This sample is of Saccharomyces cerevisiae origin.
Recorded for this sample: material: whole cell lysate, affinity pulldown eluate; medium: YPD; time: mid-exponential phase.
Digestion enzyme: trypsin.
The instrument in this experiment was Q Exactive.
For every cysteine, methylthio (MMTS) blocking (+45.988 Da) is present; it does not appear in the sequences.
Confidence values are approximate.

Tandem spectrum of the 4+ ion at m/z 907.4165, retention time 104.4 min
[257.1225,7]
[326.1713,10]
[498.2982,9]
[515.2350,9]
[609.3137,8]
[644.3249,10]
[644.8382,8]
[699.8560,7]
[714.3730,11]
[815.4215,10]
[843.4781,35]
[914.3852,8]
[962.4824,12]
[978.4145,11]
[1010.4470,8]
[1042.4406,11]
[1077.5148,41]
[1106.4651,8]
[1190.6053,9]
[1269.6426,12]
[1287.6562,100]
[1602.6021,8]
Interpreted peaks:
- y4, 498.2982
- y6 +SE, 714.3730
- y7 +T, 815.4215
- y8 +F, 962.4824
- y9 +D, 1077.5148
- y10 +L, 1190.6053
- y11 +P, 1287.6562
- y11²⁺, 644.3249
- b17²⁺, 914.3852
- b18²⁺ +Q, 978.4145
- b19²⁺ +Q, 1042.4406
- b20²⁺ +Q, 1106.4651
- y11-H2O, 1269.6426
- y12-NH3²⁺, 699.8560
- internal QQ, 257.1225
- internal PLD, 326.1713
Peptide: SLGNHVM(ox)GMIEDDHSTSQQQQPLDFTSEHTLK
Confidence: about even
Other possibilities: SLGNHVMGM(ox)IEDDHSTSQQQQPLDFTSEHTLK, about even
The fragments leave the site open.
Source protein: Protein SLA2 (SLA2, P33338)
Protein positions: 899-930
Measured neutral mass: 3625.637 Da